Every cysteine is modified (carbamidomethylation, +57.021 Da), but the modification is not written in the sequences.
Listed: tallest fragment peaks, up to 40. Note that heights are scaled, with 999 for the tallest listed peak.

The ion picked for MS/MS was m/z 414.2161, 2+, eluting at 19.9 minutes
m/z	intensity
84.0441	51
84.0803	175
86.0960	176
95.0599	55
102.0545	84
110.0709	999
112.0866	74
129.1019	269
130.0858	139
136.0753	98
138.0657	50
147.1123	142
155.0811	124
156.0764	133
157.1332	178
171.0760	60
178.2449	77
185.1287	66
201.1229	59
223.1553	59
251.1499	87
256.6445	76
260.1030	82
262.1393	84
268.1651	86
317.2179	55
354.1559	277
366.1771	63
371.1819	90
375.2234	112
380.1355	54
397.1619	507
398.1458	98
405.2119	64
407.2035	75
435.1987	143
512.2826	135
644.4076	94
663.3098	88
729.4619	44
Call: ESVHLDK, very strong, 98%
Modified residues: none
Chemical formula: C35H58N10O13
Precursor mass error: -1.0 ppm
Intensity explained: 55%
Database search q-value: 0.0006
Residues the ladder does not order: E1-V3
Interpreted peaks:
imm H	110.07
y(1)-H2O	129.10
imm L/I	86.10
imm K-NH3	84.08
b(4)-H2O	435.20
y(1)	147.11
y(1)-NH3	130.09
y(4)	512.28
y(3)	375.22
b(6)-H2O	663.31
internal HL	251.15
a(1)	102.05
y(2)	262.14
y(4)^2	256.64
p-H2O^2	405.21
internal HLD	366.18
internal HL-CO	223.16
imm E-H2O	84.04

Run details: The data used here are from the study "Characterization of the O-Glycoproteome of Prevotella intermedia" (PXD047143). Material from Prevotella intermedia ATCC 25611 = DSM 20706 was analysed. Sample details: strain: ATCC 25611. The proteins were cleaved with trypsin. The data come from Orbitrap Fusion Lumos.